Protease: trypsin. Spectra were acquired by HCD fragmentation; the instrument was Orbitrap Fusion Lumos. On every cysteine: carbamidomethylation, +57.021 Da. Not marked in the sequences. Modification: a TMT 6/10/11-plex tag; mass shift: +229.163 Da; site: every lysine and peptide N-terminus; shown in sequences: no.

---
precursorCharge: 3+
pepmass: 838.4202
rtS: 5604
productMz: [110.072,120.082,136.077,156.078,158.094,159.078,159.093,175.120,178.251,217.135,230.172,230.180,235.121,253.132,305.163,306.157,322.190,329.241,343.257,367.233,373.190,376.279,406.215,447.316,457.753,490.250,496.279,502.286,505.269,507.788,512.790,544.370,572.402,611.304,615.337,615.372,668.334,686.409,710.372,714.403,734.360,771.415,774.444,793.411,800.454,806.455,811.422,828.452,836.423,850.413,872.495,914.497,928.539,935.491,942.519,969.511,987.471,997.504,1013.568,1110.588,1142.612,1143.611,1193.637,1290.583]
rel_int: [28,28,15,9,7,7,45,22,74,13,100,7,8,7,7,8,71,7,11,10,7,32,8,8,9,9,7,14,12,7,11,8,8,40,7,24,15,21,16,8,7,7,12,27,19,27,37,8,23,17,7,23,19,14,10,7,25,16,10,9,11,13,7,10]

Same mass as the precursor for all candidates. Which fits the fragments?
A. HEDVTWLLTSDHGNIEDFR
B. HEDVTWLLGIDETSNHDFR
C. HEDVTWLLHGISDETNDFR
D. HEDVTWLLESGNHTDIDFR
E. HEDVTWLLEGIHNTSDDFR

Candidate A: HEDVTWLLTSDHGNIEDFR.

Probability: 0.99
Peak assignments: 110.072 immonium H; 120.082 immonium F; 158.094 y1-NH3; 159.093 immonium W; 175.120 y1; 230.172 intact tag; 305.163 y2-NH3; 306.157 b3 2+; 322.190 y2; 367.233 b1; 406.215 b5 2+; 490.250 b6-H2O 2+; 496.279 b2; 611.304 b3; 710.372 b4; 793.411 b5-H2O; 811.422 b5; 850.413 y7; 969.511 a6; 987.471 y8; 997.504 b6; 1110.588 b7; 1290.583 y11